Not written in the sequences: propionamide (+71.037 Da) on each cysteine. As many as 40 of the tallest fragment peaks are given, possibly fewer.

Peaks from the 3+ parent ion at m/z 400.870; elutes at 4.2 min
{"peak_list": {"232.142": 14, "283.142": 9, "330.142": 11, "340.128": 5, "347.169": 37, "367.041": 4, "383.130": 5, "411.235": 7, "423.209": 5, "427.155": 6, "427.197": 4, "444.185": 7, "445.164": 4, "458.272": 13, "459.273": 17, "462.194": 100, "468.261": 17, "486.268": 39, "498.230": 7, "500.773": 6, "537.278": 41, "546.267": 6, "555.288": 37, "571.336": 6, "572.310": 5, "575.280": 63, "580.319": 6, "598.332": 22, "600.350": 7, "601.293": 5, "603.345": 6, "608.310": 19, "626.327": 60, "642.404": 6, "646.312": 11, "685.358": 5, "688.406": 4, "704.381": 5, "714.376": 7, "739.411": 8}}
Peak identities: y2+ +GR (232.142), y3+ +D (347.169), y4+ +D (462.194), y5+ +L (575.280), y6+ +A (646.312), b5+ (411.235), b6+ +G (468.261), b7+ +S (555.288), b8+ +A (626.327), b9+ +L (739.411), y3-NH3+ (330.142), y4-H2O+ (444.185), y4-NH3+ (445.164), b7-H2O+ (537.278), b8-H2O+ (608.310), a8+ (598.332), internal GPGA (283.142)
First choice: KGPGAGSALDDGR [very high]
Modifications: none; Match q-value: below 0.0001; From protein: AP-2 complex subunit alpha-1 (AP2A1, O95782); Species: Homo sapiens; Neutral mass: 1199.588 Da

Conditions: The origin of the sample is Homo sapiens. Sample conditions: material: cerebral cortex; clinical group: chronic traumatic encephalopathy; extract: sarkosyl-insoluble fraction. Digestion: trypsin. Recorded on timsTOF Pro.